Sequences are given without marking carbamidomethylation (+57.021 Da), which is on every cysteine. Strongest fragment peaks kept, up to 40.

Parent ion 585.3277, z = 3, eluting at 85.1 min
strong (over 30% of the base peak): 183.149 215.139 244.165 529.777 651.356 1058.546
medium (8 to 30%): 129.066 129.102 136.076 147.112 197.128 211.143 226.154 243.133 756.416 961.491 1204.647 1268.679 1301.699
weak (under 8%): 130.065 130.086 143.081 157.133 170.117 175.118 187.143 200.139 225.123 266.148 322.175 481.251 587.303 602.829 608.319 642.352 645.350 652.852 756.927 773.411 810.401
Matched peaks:
- 147.11: y1 +K
- 244.17: y2 +P
- 810.40: y8
- 1204.65: y12
- 602.83: y12 2+
- 1301.70: y13 +P
- 651.36: y13 2+
- 243.13: b2 +EI
- 129.10: y1-H2O
- 130.09: y1-NH3
- 226.15: y2-H2O
- 642.35: y13-H2O 2+
- 225.12: b2-H2O
- 322.18: b3-H2O
- 215.14: a2
- 183.15: internal IP-CO
- 211.14: internal IP
- 266.15: internal PPA
Potential peptides: {"EIPLPPALLGTLGTDPK and a sodium ion in place of a proton (+21.982 Da), position not fixed by the fragments": 0.40}
Precursor neutral mass: 1752.961 Da

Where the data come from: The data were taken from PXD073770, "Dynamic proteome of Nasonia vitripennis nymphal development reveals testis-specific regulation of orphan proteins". The sample was taken from Nasonia vitripennis. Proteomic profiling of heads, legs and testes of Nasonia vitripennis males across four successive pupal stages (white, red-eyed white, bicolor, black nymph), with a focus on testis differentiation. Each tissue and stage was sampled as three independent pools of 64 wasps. The peptides come from proteins digested with trypsin. Instrument = Q Exactive HF.